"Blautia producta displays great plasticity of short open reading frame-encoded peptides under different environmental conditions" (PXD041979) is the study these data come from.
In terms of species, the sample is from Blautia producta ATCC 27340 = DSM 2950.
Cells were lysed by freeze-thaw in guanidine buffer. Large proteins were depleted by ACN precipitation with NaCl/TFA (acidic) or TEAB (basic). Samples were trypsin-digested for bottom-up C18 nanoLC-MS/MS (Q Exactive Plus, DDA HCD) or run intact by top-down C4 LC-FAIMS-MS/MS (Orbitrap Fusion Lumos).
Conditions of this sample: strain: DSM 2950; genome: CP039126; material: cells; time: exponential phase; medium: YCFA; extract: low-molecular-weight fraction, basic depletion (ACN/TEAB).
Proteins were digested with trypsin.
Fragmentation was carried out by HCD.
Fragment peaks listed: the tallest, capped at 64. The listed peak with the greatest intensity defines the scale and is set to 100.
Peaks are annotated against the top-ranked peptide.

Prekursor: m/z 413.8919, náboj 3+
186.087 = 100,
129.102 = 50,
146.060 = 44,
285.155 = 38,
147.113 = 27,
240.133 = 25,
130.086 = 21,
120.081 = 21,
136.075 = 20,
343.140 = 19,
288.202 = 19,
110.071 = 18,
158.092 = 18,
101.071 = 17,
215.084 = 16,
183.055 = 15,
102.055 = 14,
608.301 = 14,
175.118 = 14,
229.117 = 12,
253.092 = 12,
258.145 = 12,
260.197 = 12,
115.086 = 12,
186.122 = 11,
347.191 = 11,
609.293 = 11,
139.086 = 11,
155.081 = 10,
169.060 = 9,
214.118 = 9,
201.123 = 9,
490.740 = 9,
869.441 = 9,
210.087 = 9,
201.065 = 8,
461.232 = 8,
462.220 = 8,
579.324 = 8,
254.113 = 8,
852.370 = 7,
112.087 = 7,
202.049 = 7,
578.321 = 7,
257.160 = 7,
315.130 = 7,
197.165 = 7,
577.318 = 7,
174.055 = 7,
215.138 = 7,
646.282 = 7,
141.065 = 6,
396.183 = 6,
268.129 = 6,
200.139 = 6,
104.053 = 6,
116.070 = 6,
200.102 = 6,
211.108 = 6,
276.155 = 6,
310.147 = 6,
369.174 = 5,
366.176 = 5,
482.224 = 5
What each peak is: 147.113 = y1 +K, 260.197 = y2 +L, 869.441 = y7, 490.740 = b8 2+, 129.102 = y1-H2O, 130.086 = y1-NH3, 482.224 = b8-NH3 2+, 102.055 = immonium E, 110.071 = immonium H
Possible identities:
1) KLEDELHDLK [highly likely]
Modified residues: none
Monoisotopic mass: 1238.6507 Da
Cleavages seen: 3 of 9
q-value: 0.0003
Protein match: Transcription elongation factor GreA (greA_1, A0ABZ0U6V8)
Protein positions: 15-24
Taxon: Blautia producta